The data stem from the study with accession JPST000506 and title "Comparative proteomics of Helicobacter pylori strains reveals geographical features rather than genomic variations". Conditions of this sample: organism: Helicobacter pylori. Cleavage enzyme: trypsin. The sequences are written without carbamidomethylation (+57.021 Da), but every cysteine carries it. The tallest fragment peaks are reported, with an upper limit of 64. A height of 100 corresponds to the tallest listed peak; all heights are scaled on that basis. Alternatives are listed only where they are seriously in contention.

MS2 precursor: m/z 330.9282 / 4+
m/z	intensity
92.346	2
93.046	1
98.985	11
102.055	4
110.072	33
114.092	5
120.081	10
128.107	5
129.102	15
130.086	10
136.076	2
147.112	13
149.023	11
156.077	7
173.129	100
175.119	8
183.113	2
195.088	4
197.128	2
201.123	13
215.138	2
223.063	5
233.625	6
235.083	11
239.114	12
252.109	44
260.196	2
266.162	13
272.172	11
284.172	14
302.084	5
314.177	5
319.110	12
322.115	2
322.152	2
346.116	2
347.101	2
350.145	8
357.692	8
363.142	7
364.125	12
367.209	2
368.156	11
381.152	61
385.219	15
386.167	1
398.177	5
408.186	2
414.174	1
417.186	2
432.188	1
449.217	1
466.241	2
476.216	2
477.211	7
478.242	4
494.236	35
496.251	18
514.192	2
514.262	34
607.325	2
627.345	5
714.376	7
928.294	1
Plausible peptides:
- NHEILSLETHK: 0.99
Elemental formula: C57H93N17O19
Calculated monoisotopic mass: 1319.6834 Da
Precursor error: +0.2 ppm
Bonds covered: 9 of 10
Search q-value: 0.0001
Precursor neutral mass: 1319.684 Da
Order taken from the database: N1-H2
Annotated peaks: 147.112 is y1, 284.172 is y2, 385.219 is y3, 514.262 is y4, 627.345 is y5, 314.177 is y5 2+, 714.376 is y6, 357.692 is y6 2+, 252.109 is b2, 381.152 is b3, 494.236 is b4, 607.325 is b5, 129.102 is y1-H2O, 130.086 is y1-NH3, 266.162 is y2-H2O, 367.209 is y3-H2O, 496.251 is y4-H2O, 235.083 is b2-NH3, 363.142 is b3-H2O, 364.125 is b3-NH3, 477.211 is b4-NH3, 466.241 is a4, 173.129 is int LS-CO, 183.113 is int LS-H2O, 201.123 is int LS, 239.114 is int TH, 350.145 is int ETH-H2O, 368.156 is int ETH, 102.055 is imm E, 110.072 is imm H